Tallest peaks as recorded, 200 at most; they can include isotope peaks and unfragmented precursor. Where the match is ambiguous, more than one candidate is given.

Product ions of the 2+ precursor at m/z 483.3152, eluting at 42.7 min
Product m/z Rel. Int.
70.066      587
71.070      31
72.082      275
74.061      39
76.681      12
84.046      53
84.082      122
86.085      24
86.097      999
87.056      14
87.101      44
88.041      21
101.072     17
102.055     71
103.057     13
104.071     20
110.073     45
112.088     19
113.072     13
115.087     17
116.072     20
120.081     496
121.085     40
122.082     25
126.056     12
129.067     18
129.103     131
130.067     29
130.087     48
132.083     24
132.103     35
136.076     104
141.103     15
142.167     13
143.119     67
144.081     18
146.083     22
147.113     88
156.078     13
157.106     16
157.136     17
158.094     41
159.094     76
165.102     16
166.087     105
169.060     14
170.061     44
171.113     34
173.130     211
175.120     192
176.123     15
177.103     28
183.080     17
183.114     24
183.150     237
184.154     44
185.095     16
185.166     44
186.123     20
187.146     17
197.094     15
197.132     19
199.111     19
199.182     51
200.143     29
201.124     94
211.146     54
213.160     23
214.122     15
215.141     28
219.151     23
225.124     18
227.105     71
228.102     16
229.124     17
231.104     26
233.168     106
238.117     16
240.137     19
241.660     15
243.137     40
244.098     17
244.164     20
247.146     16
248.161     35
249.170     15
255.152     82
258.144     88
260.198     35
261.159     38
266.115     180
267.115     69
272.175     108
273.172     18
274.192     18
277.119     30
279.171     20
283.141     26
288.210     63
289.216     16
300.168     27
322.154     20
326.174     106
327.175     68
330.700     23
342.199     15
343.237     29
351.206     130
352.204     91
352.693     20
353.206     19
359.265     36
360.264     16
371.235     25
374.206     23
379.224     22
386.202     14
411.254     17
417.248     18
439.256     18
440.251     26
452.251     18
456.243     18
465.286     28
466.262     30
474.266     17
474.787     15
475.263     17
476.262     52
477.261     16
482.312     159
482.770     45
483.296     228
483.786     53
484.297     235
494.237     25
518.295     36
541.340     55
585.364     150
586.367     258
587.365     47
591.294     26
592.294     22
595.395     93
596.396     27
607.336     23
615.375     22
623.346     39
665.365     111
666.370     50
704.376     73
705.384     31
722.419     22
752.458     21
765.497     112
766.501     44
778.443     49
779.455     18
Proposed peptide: SLGILPPLR - high
Modified residues: none | Chemical formula: C45H80N12O11 | Theoretical neutral mass: 964.6070 Da | Precursor error: +9.2 ppm | Bonds covered: 5 of 8 | Taxon: Homo sapiens | Order not fixed by the main ion series: S1-L2, P6-L8
What each peak is: imm(L/I) 86.097; imm(P) 70.066; a2 173.130; y1 175.120; y7 765.497; b2 201.124; y5 595.395; b3 258.144; y7 isotope 766.501; imm(L/I) isotope 87.101; y1-17 158.094; imm(P) isotope 71.070; a4 343.237; y4-17 465.286; y5 isotope 596.396; b4 371.235; b2-18 183.114; imm(R-17) 112.088; b3-18 240.137; y1 isotope 176.123; y4(2+) 241.660

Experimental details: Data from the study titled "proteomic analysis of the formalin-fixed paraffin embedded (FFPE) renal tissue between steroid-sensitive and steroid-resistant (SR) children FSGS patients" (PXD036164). Sampled organism(s): Homo sapiens. Sample details: material: kidney biopsy, formalin-fixed paraffin-embedded; clinical group: focal segmental glomerulosclerosis (children). Cleaved with trypsin. Spectra were recorded on Q Exactive HF using HCD fragmentation.